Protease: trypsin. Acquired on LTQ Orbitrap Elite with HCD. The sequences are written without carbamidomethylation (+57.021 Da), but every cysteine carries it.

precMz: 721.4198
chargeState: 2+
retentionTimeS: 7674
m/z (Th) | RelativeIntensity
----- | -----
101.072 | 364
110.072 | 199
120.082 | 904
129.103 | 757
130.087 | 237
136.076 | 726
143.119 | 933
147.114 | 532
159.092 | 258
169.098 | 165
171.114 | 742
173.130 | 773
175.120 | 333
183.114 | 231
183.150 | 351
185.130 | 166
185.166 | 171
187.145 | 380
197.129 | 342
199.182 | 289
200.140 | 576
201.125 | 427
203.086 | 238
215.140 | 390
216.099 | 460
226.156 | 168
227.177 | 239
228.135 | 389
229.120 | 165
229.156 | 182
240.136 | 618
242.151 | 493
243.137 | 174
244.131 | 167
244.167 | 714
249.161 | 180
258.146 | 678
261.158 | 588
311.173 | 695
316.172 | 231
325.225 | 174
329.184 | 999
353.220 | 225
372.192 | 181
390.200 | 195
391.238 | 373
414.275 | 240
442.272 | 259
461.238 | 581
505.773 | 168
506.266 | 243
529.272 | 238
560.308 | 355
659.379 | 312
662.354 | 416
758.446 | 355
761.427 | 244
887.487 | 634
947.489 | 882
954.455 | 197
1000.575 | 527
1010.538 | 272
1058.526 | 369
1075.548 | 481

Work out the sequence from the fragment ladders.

The precursor has m/z 721.4198 and charge 2+, which gives a neutral mass of 1440.825 Da.

Reading the y ions from the C-terminus, with water plus a proton (19.018) as the start:
y1 147.114: +128.096 = K
y2 261.158: +114.044 = N
y3 390.200: +129.042 = E
y4 461.238: +71.038 = A
y5 560.308: +99.070 = V
y6 659.379: +99.071 = V
y7 758.446: +99.067 = V
y8 887.487: +129.041 = E
y9 1000.575: +113.088 = L/I
MH+ - last y ion: 441.26 = a gap, left open

In the b series, reading runs from the N-terminus and begins at a proton (1.007):
b2 215.140: +214.133 = possibly L/I + T
b3 329.184: +114.044 = N
b4 442.272: +113.088 = L/I

Reading, N- to C-terminus: <214.133>NLLEVVVAENK (unresolved stretches are given as masses). Any L could be I.

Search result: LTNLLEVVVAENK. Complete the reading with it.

- LT: calculated 214.132, observed 214.133
Whole peptide: calculated 1440.819 Da, measured 1440.825.

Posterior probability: 0.99
Ion assignments: b3 at 329.18, y1-H2O at 129.10, b3-H2O at 311.17, y8 at 887.49, y2 at 261.16, y4 at 461.24, y1 at 147.11, y9 at 1000.58, b2 at 215.14, a2 at 187.15, y5 at 560.31, y7 at 758.45, b2-H2O at 197.13, y6 at 659.38, b4 at 442.27, a4 at 414.28, y1-NH3 at 130.09, y3 at 390.20, y3-H2O at 372.19, y2-NH3 at 244.13